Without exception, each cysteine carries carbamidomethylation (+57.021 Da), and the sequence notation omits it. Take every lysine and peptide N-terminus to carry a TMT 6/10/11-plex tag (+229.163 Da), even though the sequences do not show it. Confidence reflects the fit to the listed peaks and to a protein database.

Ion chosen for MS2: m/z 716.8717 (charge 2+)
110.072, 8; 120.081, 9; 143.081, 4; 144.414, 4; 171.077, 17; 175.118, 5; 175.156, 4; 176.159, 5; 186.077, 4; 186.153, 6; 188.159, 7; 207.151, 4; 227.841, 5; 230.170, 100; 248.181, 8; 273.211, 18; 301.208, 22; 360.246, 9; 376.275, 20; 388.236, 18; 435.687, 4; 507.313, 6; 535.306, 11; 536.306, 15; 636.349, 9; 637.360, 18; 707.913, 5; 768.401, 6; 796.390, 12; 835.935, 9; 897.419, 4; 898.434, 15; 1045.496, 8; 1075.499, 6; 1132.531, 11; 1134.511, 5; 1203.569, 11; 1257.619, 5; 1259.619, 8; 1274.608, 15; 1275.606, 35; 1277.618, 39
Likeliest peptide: ASFTCTCK (prob. 99%)
Modifications: only the fixed ones
Elemental formula: C55[13C]8H103N13[15N]2O18S2
Theoretical neutral mass: 1431.7256 Da
Mass error: +2.3 ppm
Intensity explained: 57%
Backbone bonds with an ion: 7 of 7
From protein: Vitamin K-dependent protein S (PROS1, P07225)
Protein positions: 139-146
Protein's organism: Homo sapiens
Peak labels:
110.072, 8 "?"; 120.081, 9 "immonium F"; 143.081, 4 "?"; 144.414, 4 "?"; 171.077, 17 "?"; 175.118, 5 "?"; 175.156, 4 "?"; 176.159, 5 "?"; 186.077, 4 "?"; 186.153, 6 "?"; 188.159, 7 "?"; 207.151, 4 "?"; 227.841, 5 "?"; 230.170, 100 "whole tag"; 248.181, 8 "?"; 273.211, 18 "a1"; 301.208, 22 "b1"; 360.246, 9 "a2"; 376.275, 20 "y1"; 388.236, 18 "b2"; 435.687, 4 "?"; 507.313, 6 "a3"; 535.306, 11 "b3"; 536.306, 15 "y2"; 636.349, 9 "b4"; 637.360, 18 "y3"; 707.913, 5 "?"; 768.401, 6 "?"; 796.390, 12 "b5"; 835.935, 9 "?"; 897.419, 4 "b6"; 898.434, 15 "y5"; 1045.496, 8 "y6"; 1075.499, 6 "?"; 1132.531, 11 "y7"; 1134.511, 5 "?"; 1203.569, 11 "?"; 1257.619, 5 "?"; 1259.619, 8 "?"; 1274.608, 15 "?"; 1275.606, 35 "?"; 1277.618, 39 "?"

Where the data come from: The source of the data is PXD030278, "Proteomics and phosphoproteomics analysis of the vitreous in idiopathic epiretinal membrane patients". The sample analysed here came from Homo sapiens. Experimental condition: material: vitreous humor. The digesting enzyme was trypsin. Fragmentation by HCD; spectra measured on Orbitrap Exploris 480.